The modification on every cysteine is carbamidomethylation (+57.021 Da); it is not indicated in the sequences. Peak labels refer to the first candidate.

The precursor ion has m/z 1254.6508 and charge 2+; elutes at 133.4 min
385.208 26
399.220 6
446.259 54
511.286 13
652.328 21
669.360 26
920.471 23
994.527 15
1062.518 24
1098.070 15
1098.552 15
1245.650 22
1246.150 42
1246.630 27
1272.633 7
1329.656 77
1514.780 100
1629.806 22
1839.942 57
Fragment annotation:
446.26 y4
1062.52 y10
1272.63 y12
1329.66 y13
1514.78 y15
1629.81 y16
1839.94 y18
920.47 y18^2
1098.07 y22^2
385.21 b4
669.36 b7
994.53 b10
652.33 b7-NH3
1245.65 p-H2O^2
1246.15 p-NH3^2
399.22 VDAL internal
511.29 PIDGK internal
Top hit: VVDALGNPIDGKGPLGNTQTDAVEK
ID confidence: 90%
Modifications: none | Elemental formula: C107H178N30O39 | Precursor mass error: +0.1 ppm | Bonds covered: 9 of 24 | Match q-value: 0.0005 | Protein: ATP synthase subunit alpha (atpA, Q88BX2) | Protein's organism: Pseudomonas putida | Neutral mass: 2507.287 Da | Residues whose order the peaks leave open: V1-D3, L5-N7, P8-I9, G11-K12, P14-L15, G16-D21, A22-K25

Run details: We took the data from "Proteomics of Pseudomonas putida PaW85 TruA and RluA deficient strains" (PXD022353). The sample originates from Pseudomonas putida KT2440. Sample details: strain: PaW85 (KT2440 isogenic); material: whole cells; genotype: rluA deletion; medium: M9 glucose + casamino acids; time: mid-log phase. The protease used was trypsin. Acquisition was done on LTQ Orbitrap XL.